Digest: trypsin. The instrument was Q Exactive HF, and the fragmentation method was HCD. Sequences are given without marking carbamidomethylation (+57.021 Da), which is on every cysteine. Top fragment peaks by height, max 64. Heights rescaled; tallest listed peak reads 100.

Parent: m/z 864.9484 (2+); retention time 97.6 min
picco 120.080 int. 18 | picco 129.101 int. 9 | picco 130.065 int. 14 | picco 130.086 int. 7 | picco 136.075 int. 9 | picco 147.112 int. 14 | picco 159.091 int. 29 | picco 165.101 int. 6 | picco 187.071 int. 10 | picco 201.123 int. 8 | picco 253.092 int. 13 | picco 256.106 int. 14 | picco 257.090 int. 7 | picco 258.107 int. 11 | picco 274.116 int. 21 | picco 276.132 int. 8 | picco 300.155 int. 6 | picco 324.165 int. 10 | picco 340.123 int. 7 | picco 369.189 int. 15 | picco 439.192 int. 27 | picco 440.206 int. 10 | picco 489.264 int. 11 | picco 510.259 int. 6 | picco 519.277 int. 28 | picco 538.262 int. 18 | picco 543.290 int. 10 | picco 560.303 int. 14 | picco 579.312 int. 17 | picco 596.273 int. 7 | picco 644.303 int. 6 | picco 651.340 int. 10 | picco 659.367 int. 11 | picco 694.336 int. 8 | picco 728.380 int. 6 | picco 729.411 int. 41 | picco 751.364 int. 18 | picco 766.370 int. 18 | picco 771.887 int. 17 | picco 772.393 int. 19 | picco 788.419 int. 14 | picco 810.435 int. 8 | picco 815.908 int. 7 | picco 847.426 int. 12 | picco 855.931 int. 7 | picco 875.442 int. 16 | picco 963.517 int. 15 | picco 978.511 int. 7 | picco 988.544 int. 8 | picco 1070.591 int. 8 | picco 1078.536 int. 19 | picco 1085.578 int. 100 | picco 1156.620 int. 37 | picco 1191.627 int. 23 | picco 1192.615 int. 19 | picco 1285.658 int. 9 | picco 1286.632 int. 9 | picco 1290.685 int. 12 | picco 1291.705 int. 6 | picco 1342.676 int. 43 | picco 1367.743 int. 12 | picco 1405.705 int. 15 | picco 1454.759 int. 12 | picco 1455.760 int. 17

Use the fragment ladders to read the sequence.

The precursor sits at m/z 864.9484 with charge 2+, so the neutral mass is 1727.882 Da.

The y series goes from the C-terminus, and its starting value is water plus a proton (19.018):
y1 147.112: +128.094 = K
y? 489.264: +342.152 = residues not identified by this step
y? 560.303: +71.039 = A
y? 659.367: +99.064 = V
y? 788.419: +129.052 = E
y? 875.442: +87.023 = S
y? 988.544: +113.102 = L/I
y? 1085.578: +97.034 = P
y? 1156.620: +71.042 = A
y? 1285.658: +129.038 = E
y? 1342.676: +57.018 = G
y? 1455.760: +113.084 = L/I
Delta (MH+ - last y): 273.13 = a gap consistent with C(+57.02) + L/I, or S + W

Reading the b ions from the N-terminus, with a proton (1.007) as the start:
b2 274.116: +273.109 = a gap consistent with C(+57.02) + L/I, or S + W
b? 644.303: +370.187 = residues not identified by this step

Sequence with mass gaps: [gap 273.109]LGEAPLSEVA[gap 342.152]K. L = Leu or Ile.

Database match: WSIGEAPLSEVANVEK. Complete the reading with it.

273.109: WS, 273.111 by calculation
342.152: NVE, 342.154 by calculation
Calculated mass 1727.873 Da; observed 1727.882 Da.

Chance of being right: 0.99
Labelled peaks: y1-H2O = 129.10, y1-NH3 = 130.09, y1 = 147.11, W immonium = 159.09, int(GE) = 187.07, int(SI) = 201.12, b2-H2O = 256.11, int(GEA) = 258.11, b2 = 274.12, int(IGE) = 300.16, b3-H2O = 369.19, y4 = 489.26, y10²⁺ = 543.29, y5 = 560.30, b6 = 644.30, y6 = 659.37, y14²⁺ = 728.38, y15²⁺ = 771.89, y15²⁺+i = 772.39, y7 = 788.42, precursor-H2O²⁺ = 855.93, y8 = 875.44, y9 = 988.54, y10 = 1085.58, y11 = 1156.62, y12 = 1285.66, y13 = 1342.68, y14 = 1455.76